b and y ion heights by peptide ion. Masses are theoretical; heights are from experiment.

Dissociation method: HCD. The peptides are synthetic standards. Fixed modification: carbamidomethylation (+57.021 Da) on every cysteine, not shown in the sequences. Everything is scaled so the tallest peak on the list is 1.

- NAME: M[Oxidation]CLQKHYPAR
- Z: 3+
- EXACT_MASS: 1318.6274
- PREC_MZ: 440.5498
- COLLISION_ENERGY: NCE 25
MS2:
172.108/0.047 = y3++
175.119/0.093 = y1
253.640/0.070 = y4++
308.073/0.140 = b2
322.169/0.372 = y5++
343.209/1.000 = y3
386.217/0.093 = y6++
407.689/0.209 = b6++
421.157/0.093 = b3
450.246/0.116 = y7++
489.220/0.233 = b7++
506.272/0.512 = y4
506.788/0.558 = y8++
549.216/0.047 = b4
586.803/0.419 = y9++
643.331/0.163 = y5
677.311/0.047 = b5
771.426/0.023 = y6
814.370/0.023 = b6

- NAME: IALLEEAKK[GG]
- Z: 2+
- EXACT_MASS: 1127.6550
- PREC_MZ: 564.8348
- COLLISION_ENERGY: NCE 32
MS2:
185.128/1.000 = b2
261.156/0.190 = y1
298.213/0.610 = b3
389.251/0.340 = y2
411.297/0.040 = b4
416.232/0.050 = y6++
460.288/0.380 = y3
472.774/0.050 = y7++
589.330/0.410 = y4
718.373/1.000 = y5
831.457/0.820 = y6
944.541/0.470 = y7
1015.578/0.280 = y8

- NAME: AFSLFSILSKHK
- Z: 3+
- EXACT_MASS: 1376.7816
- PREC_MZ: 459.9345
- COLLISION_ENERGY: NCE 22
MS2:
219.113/0.130 = b2
284.172/0.020 = y2
306.145/0.020 = b3
480.287/0.080 = y8++
499.299/0.020 = y4
536.829/0.070 = y9++
580.345/1.000 = y10++
612.383/0.020 = y5
653.880/0.110 = y11++
812.499/0.010 = y7

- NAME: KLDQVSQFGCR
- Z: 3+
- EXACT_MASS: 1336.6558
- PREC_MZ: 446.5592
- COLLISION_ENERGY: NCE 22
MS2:
175.119/0.030 = y1
196.589/0.010 = y3++
242.186/0.010 = b2
243.140/0.040 = b4++
270.123/0.160 = y4++
292.674/0.080 = b5++
334.153/0.060 = y5++
335.150/0.040 = y2
336.190/0.210 = b6++
357.213/0.020 = b3
377.669/0.080 = y6++
392.171/0.690 = y3
400.219/0.030 = b7++
473.753/0.020 = b8++
485.272/0.400 = b4
539.240/1.000 = y4
584.340/0.460 = b5
667.298/0.340 = y5
671.372/0.160 = b6
754.330/0.180 = y6
799.431/0.230 = b7

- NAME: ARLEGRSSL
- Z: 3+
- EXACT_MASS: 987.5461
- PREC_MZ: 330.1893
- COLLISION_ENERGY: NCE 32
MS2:
132.102/0.455 = y1
228.146/1.000 = b2
341.230/0.327 = b3
342.201/1.000 = b6++
385.717/0.364 = b7++
429.233/0.309 = b8++
470.272/0.273 = b4
519.289/0.709 = y5
527.294/0.164 = b5
648.331/0.127 = y6

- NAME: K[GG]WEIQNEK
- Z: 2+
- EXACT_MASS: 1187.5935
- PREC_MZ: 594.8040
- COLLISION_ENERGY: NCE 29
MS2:
147.113/0.170 = y1
276.155/0.080 = y2
390.198/0.230 = y3
429.224/0.200 = b2
518.257/0.220 = y4
558.267/0.170 = b3
631.341/0.380 = y5
671.351/0.090 = b4
760.384/1.000 = y6
799.410/0.080 = b5
946.463/0.510 = y7
1042.495/0.060 = b7

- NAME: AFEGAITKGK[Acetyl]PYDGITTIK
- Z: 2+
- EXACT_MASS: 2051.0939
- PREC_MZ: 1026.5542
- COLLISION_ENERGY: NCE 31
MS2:
147.113/0.190 = y1
219.113/0.190 = b2
260.197/0.210 = y2
348.155/0.040 = b3
361.245/0.200 = y3
405.177/0.190 = b4
462.292/0.360 = y4
476.214/0.530 = b5
589.298/0.140 = b6
632.398/0.420 = y6
681.885/0.050 = y12++
690.346/0.060 = b7
732.409/0.120 = y13++
739.370/0.130 = b14++
747.425/0.120 = y7
788.951/0.060 = y14++
818.441/0.050 = b8
852.980/0.150 = y16++
875.462/0.120 = b9
917.501/0.170 = y17++
1007.541/1.000 = y9
1045.568/0.560 = b10
1177.646/0.150 = y10
1234.668/0.660 = y11
1305.684/0.060 = b12
1362.763/0.300 = y12
1420.711/0.060 = b13
1463.810/0.400 = y13
1576.895/0.100 = y14

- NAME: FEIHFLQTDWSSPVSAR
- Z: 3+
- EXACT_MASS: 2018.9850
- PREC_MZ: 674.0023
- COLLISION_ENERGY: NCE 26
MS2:
175.119/0.030 = y1
246.156/0.020 = y2
265.158/0.380 = y5++
277.118/0.080 = b2
308.674/0.130 = y6++
333.188/0.090 = y3
432.257/0.070 = y4
445.230/0.070 = y8++
458.240/0.100 = b7++
508.764/0.040 = b8++
527.261/0.070 = b4
529.309/1.000 = y5
566.277/0.180 = b9++
616.341/0.620 = y6
659.317/0.130 = b10++
674.330/0.260 = b5
702.833/0.070 = b11++
703.373/0.820 = y7
746.349/0.020 = b12++
787.414/0.140 = b6
872.444/0.020 = y15++
889.453/0.260 = y8
915.472/0.170 = b7
936.966/0.040 = y16++
1004.480/0.080 = y9
1016.520/0.050 = b8
1105.527/0.050 = y10
1131.547/0.450 = b9
1317.626/0.040 = b10
1404.658/0.020 = b11
1491.690/0.020 = b12

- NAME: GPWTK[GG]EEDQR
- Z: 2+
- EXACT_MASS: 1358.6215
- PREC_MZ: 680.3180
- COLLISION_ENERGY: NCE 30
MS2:
155.081/0.350 = b2
175.119/0.110 = y1
303.178/0.950 = y2
341.161/0.300 = b3
418.204/0.120 = y3
442.208/0.070 = b4
510.241/0.040 = y7++
547.247/0.190 = y4
603.281/0.150 = y8++
651.807/0.310 = y9++
676.290/0.460 = y5
684.346/0.120 = b5
813.389/0.070 = b6
918.428/0.610 = y6
942.432/0.040 = b7
1019.475/1.000 = y7
1057.458/0.210 = b8
1205.555/0.440 = y8

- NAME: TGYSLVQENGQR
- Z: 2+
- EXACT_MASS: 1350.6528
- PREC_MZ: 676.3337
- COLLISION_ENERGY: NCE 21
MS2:
159.076/0.030 = b2
175.119/0.070 = y1
303.178/0.030 = y2
322.140/0.200 = b3
360.199/0.110 = y3
409.172/0.130 = b4
472.251/0.020 = y8++
474.242/0.190 = y4
515.767/0.050 = y9++
522.256/0.250 = b5
597.299/0.270 = y10++
603.284/0.380 = y5
621.324/0.360 = b6
625.810/0.050 = y11++
731.343/1.000 = y6
749.383/0.110 = b7
830.411/0.830 = y7
878.425/0.080 = b8
943.496/0.240 = y8
992.468/0.040 = b9
1030.528/0.420 = y9
1049.490/0.020 = b10
1177.548/0.030 = b11
1193.591/0.030 = y10

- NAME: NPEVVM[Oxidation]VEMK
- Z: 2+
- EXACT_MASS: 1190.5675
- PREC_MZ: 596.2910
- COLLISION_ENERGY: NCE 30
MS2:
147.113/0.320 = y1
212.103/0.390 = b2
278.153/0.340 = y2
341.146/0.320 = b3
376.688/0.070 = y6++
407.196/0.120 = y3
440.214/0.120 = b4
506.264/0.180 = y4
539.270/1.000 = y9++
653.300/0.490 = y5
686.318/0.040 = b6
752.368/0.720 = y6
785.386/0.020 = b7
851.437/0.630 = y7
914.429/0.010 = b8
980.479/0.300 = y8
1077.532/0.060 = y9

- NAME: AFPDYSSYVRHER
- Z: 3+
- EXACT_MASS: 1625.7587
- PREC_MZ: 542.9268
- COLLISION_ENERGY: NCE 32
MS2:
175.119/0.080 = y1
219.113/0.070 = b2
441.220/0.010 = y3
473.746/0.030 = y7++
517.262/0.090 = y8++
598.794/0.530 = y9++
656.307/0.490 = y10++
704.834/1.000 = y11++